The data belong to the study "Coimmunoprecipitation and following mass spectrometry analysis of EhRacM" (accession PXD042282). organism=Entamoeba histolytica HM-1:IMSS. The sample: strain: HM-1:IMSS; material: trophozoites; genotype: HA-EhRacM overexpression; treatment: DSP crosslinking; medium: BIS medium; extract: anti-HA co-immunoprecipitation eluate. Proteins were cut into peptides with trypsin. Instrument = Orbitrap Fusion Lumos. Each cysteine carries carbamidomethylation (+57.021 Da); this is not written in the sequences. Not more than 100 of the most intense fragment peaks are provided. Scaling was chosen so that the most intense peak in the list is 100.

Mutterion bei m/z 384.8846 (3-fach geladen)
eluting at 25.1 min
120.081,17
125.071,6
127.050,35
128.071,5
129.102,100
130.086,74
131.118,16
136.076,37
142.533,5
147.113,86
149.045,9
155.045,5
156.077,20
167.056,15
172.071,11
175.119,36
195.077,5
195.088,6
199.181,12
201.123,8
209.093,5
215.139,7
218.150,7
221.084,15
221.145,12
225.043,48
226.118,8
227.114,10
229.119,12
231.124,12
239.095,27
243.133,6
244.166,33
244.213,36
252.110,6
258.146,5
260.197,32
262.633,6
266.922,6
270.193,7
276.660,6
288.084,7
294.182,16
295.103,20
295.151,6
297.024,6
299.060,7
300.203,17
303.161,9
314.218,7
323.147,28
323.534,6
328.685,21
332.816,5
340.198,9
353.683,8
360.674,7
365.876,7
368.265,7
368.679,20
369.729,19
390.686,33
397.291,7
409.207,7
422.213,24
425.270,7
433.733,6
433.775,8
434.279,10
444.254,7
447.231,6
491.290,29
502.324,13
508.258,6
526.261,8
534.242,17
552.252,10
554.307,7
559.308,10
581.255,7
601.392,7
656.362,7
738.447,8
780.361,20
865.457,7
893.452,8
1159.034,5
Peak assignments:
* 147.11 = y1 +K
* 260.20 = y2 +I
* 502.32 = y4 +EI
* 601.39 = y5 +V
* 738.45 = y6 +H
* 369.73 = y6^2+
* 433.78 = y7^2+ +K
* 491.29 = y8^2+ +D
* 365.88 = y9^3+ +N
* 172.07 = b2 +GN
* 552.25 = b5 +DKH
* 780.36 = b7 +VE
* 390.69 = b7^2+
* 893.45 = b8 +I
* 447.23 = b8^2+
* 129.10 = y1-H2O
* 130.09 = y1-NH3
* 155.05 = b2-NH3
* 534.24 = b5-H2O
* 865.46 = a8
Sequence: GNDKHVEIIK
Chance of being right: 99%
Next best: nothing close
Mods: none | Chemical formula: C50H85N15O16 | Calculated mass: 1151.6299 Da | Share of listed intensity explained: 38% | Bond coverage: 9 of 9 | Measured neutral mass: 1151.632 Da | Order not fixed by the main ion series: none
Probably mixed in: HGGAVM[Oxidation]GDDFK/3 at m/z 383.84, with b2 195.09, b3 252.11, y2 294.18, b4 323.15, y3 409.21, b5 422.21, y5 581.26